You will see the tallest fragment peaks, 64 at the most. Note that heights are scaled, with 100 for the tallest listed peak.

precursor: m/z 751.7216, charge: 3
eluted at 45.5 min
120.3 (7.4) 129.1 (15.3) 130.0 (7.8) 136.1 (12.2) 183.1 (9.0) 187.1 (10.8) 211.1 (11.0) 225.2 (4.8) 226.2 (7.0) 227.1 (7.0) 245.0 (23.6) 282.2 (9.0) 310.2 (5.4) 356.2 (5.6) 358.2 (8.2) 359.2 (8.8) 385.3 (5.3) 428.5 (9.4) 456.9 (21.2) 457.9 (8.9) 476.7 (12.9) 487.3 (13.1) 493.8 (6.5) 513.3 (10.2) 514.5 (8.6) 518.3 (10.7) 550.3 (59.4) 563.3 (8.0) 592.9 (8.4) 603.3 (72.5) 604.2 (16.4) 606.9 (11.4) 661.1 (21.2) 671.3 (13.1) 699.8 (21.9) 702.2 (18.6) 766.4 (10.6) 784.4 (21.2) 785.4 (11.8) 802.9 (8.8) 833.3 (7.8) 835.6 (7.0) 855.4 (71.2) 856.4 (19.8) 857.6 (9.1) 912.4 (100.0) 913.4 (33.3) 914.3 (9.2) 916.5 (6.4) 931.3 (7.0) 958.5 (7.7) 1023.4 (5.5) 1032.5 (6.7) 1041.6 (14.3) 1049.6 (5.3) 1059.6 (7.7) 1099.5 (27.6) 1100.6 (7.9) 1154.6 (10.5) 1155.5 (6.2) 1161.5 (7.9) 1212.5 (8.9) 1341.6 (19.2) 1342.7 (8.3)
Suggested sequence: LAARQEDAPM(ox)IEPLVPEETK (90%)
Calculated mass: 2252.1358 Da | Mass error: +3.2 ppm | Backbone bonds with an ion: 8 of 19 | From protein: Band 4.1-like protein 3 (Epb41l3, Q9WV92) | Species: Mus musculus
Ion assignments:
  912.4 y8
  603.3 y5
  855.4 b8
  550.3 b10(2+)
  913.4 y8 13C
  1099.5 b10
  699.8 y12(2+)
  456.9 y8(2+)
  784.4 b7
  856.4 b8 13C
  1341.6 b12
  702.2 y6
  604.2 y5 13C
  1041.6 y9
  671.3 b12(2+)
  476.7 b9(2+)
  785.4 b7 13C
  606.9 b11(2+)
  766.4 b7-H2O
  1154.6 y10
  428.5 b8(2+)
  1212.5 b11
  359.2 y3-H2O
  1342.7 b12 13C
  1100.6 b10 13C
  1155.5 y10 13C
  1023.4 y9-H2O

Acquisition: The sample was prepared from Mus musculus. Sample details: strain: Swiss; material: brain synaptic membrane fraction; time: postnatal day 15; extract: co-immunoprecipitation, on-bead tryptic digest. Digestion: trypsin. Peptides were fragmented with HCD and the spectra were recorded on Orbitrap Fusion. Fragment tolerance: 0.5 m/z.